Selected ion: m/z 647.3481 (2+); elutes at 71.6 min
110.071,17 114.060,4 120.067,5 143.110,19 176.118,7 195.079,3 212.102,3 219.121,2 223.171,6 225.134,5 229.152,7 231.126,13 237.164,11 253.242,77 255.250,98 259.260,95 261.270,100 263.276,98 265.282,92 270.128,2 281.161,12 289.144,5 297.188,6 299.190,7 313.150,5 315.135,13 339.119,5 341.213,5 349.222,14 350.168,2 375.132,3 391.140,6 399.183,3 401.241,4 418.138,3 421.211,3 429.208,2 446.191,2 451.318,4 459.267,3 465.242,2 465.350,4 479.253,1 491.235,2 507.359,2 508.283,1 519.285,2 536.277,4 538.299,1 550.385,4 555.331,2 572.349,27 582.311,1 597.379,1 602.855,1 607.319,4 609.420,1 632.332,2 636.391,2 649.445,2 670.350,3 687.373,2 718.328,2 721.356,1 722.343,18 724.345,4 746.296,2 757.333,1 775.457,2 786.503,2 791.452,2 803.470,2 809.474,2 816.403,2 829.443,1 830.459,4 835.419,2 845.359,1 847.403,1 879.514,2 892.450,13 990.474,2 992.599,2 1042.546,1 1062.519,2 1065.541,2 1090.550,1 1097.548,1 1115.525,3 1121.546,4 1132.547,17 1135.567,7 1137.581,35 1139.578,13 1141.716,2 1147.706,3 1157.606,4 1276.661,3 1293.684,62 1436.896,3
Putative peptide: [+304.2071]-C[+57.0215]AADLGLNR (confidence 90%)
Modifications: a TMTpro tag on the N-terminus and carbamidomethylation on C1; Chemical formula: C47[13C]7H93N15[15N]2O17S; Calculated mass: 1292.6832 Da; Error: -1.2 ppm; Cleavages seen: 6 of 8; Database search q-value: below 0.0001; Neutral mass: 1292.682 Da
Assigned peaks:
459.267 y4
572.349 y5
687.373 y6
829.443 y8
465.242 b1
536.277 b2
607.319 b3
722.343 b4
835.419 b5
892.450 b6
555.331 y5-NH3
670.350 y6-NH3
508.283 a2
1293.684 precursor

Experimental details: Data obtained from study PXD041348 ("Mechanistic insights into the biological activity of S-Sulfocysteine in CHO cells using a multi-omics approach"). Sample organism: Cricetulus griseus. Sample details: run type: fraction series; strain: CHO-K1 GS; material: cells; extract: tryptic peptides, high pH reversed-phase fraction; fraction: fraction 3. Proteolytic enzyme: trypsin. Source instrument: timsTOF Pro.